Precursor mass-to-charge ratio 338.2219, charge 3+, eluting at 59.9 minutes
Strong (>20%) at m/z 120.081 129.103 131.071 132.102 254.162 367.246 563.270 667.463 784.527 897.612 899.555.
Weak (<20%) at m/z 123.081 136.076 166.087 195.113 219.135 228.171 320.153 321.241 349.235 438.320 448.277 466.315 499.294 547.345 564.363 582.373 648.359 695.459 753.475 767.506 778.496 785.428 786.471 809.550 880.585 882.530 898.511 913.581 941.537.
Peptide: RPLVVKTSL 99%
Modified residues: none
Elemental formula: C46H85N13O12
Cleavages seen: 6 of 8
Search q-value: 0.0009
Source protein: Ribonuclease P protein subunit p38 (RPP38, P78345)
Measured neutral mass: 1011.644 Da
Residues whose order the peaks leave open: R1-P2, K6-T7
Interpreted peaks: 367.246 b3, 254.162 b2, 132.102 y1, 448.277 y4, 438.320 a4, 547.345 y5, 219.135 y2, 466.315 b4, 349.235 b3-H2O

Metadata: The sample comes from Homo sapiens. Proteolytic digestion was not part of the sample preparation. Acquisition was done on orbitrap.